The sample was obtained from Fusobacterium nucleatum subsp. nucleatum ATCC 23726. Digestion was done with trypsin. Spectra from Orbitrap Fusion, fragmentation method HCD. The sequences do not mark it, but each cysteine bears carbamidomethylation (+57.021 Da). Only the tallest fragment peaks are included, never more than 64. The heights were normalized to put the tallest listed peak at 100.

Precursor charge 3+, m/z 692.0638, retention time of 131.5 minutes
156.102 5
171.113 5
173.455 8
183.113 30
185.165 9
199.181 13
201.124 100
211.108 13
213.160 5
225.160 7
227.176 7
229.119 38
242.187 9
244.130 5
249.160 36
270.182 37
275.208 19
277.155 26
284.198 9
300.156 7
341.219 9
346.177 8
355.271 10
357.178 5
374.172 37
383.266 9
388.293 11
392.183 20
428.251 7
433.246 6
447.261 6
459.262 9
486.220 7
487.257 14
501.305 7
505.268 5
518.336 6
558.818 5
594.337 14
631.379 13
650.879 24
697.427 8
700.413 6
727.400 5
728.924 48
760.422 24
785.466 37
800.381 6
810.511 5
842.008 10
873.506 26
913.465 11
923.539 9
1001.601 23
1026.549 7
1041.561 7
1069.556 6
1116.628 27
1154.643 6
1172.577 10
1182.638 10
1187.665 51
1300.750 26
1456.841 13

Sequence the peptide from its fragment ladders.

A precursor at m/z 692.0638 with charge 3+ means a neutral mass of 2073.170 Da.

y series, C-terminal residue first, counted from water plus a proton (19.018):
y2 275.208: +256.190 = maybe K + K
y3 388.293: +113.085 = L/I
y5 631.379: +243.086 = possibly D + Q, or E + N, or G + W
y6 760.422: +129.043 = E
y7 873.506: +113.084 = L/I
y8 1001.601: +128.095 = K
y9 1116.628: +115.027 = D
y10 1187.665: +71.037 = A
y11 1300.750: +113.085 = L/I
y? 1456.841: +156.091 = possibly R, or G + V
Last y ion to whole peptide (MH+): 617.34 = residues not identified by this step

b ladder (N-terminus first), start = proton (1.007):
b2 229.119: +228.112 = possibly D + L/I, or E + V, or M + P
b3 392.183: +163.064 = Y
b4 505.268: +113.085 = L/I

The complement of y 1456.841 lies 113.08 from b 505.268: L/I

Result: <gap 228.112>YLL<gap 156.091>LADKLE<gap 243.086>L<gap 256.190>, incomplete where a mass is shown. L = Leu or Ile.

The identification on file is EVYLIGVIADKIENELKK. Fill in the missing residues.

- EV: calculated 228.111, observed 228.112
- GV: calculated 156.090, observed 156.091
- NE: calculated 243.086, observed 243.086
- KK: calculated 256.190, observed 256.190
Calculated mass 2073.172 Da; observed 2073.170 Da.

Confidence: 99%
Peak assignments: internal-IG 171.113, internal-VI-CO 185.165, internal-LI-CO 199.181, a2 201.124, b2-H2O 211.108, internal-VI 213.160, internal-LI 227.176, b2 229.119, internal-KI 242.187, internal-DK 244.130, internal-YL-CO 249.160, internal-IGV 270.182, y2 275.208, internal-YL 277.155, internal-LIG 284.198, internal-IAD 300.156, internal-GVIA 341.219, internal-IEN 357.178, b3-H2O 374.172, internal-LIGV 383.266, y3 388.293, b3 392.183, y7-H2O++ 428.251, internal-YLIG 447.261, internal-IENE 486.220, b4-H2O 487.257, y8++ 501.305, b4 505.268, y9++ 558.818, y10++ 594.337, y5 631.379, y11++ 650.879, y12++ 700.413, y13++ 728.924, y6 760.422, y14++ 785.466, y15++ 842.008, y7 873.506, y16++ 923.539, y8 1001.601, y9 1116.628, y10 1187.665, y11 1300.750, y13 1456.841